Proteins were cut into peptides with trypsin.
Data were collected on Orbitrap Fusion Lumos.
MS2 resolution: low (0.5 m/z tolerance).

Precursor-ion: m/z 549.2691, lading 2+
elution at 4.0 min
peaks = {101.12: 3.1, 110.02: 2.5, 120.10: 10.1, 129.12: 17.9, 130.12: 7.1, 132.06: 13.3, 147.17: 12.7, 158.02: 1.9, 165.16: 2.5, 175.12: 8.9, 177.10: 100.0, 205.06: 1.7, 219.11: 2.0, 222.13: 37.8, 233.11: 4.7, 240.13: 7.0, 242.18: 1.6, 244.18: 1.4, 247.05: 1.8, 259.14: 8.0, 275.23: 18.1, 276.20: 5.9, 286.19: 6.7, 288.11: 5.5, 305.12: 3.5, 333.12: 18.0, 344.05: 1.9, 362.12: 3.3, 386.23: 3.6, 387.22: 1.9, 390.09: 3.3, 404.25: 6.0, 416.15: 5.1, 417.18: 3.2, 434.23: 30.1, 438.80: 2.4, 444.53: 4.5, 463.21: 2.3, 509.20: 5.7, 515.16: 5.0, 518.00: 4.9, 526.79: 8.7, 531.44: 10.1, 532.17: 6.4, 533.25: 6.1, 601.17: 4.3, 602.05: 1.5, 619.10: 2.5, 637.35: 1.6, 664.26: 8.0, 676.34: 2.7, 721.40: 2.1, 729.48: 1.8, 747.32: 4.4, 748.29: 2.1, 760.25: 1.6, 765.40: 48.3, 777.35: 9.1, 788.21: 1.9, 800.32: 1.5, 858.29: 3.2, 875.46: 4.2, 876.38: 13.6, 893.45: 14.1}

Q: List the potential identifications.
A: MSGGTPYIGSK
Estimated confidence: 0.99
Competing matches: none

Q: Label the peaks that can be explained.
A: 129.12 [y1-H2O], 147.17 [y1], 219.11 [b2], 275.23 [y5-H2O^2], 305.12 [a4], 333.12 [b4], 386.23 [y4-H2O], 404.25 [y4], 416.15 [b5-H2O], 434.23 [b5], 531.44 [b6], 676.34 [b7-H2O], 765.40 [y7]